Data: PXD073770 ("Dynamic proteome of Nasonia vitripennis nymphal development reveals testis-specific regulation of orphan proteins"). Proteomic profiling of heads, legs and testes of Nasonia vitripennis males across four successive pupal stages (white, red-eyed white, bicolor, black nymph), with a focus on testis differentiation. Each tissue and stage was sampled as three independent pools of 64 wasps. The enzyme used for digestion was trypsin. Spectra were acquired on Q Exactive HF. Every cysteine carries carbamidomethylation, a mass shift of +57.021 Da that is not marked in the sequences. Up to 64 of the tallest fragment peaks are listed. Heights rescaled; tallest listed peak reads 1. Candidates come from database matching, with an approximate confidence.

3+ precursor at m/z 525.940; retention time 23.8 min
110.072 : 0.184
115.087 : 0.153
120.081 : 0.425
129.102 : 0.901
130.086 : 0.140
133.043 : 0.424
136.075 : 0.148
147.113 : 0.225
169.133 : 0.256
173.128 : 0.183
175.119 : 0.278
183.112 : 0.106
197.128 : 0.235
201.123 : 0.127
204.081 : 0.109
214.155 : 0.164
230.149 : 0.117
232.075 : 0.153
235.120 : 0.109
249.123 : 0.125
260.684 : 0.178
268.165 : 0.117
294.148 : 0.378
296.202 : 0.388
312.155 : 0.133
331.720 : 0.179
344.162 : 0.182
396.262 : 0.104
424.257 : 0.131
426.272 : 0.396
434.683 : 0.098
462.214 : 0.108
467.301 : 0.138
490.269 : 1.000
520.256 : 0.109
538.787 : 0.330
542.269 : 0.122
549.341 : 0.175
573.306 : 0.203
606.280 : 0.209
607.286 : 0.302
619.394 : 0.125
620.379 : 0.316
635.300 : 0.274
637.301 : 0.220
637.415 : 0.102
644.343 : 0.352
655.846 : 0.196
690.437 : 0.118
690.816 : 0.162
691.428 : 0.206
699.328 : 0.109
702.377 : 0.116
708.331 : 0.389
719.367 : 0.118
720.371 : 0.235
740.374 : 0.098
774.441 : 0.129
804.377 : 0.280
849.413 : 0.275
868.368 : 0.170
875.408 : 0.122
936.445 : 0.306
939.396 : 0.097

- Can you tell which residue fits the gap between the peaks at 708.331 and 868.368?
  gap=160.037; residue=cysteine (C) with carbamidomethylation; residue mass=160.031

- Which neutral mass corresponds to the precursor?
  M = (m/z − 1.00728) × 3 = 1574.798 Da.

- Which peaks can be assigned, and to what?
  490.269 is y4, 129.102 is y1-H2O, 133.043 is imm. C(cam), 426.272 is y4-CH4SO, 708.331 is y6, 294.148 is y2, 644.343 is y6-CH4SO, 620.379 is b6-NH3, 804.377 is y7-CH4SO, 147.113 is y1, 637.301 is y5, 573.306 is y5-CH4SO, 344.162 is internal M[Oxidation]PV, 549.341 is b5-NH3, 868.368 is y7, 214.155 is a2, 130.086 is y1-NH3, 467.301 is b4, 619.394 is b6-H2O, 875.408 is y8-CH4SO, 690.437 is b7-H2O, 268.165 is internal PVA, 230.149 is y2-CH4SO, 520.256 is precursor-NH3+++, 396.262 is internal KPVA, 637.415 is b6, 434.683 is y7++, 939.396 is y8

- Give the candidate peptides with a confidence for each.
  QIKPVAACAM[Oxidation]PVM[Oxidation]K - 0.99

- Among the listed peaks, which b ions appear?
  b4 and b6.

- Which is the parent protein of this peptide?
  NADH-ubiquinone oxidoreductase 75 kDa subunit, mitochondrial (A0A7M7R297), residues 92 to 105 (not unique: other genes encoding it, 2).

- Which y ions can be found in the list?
  y1, y2, y4, y5, y6, y7 and y8.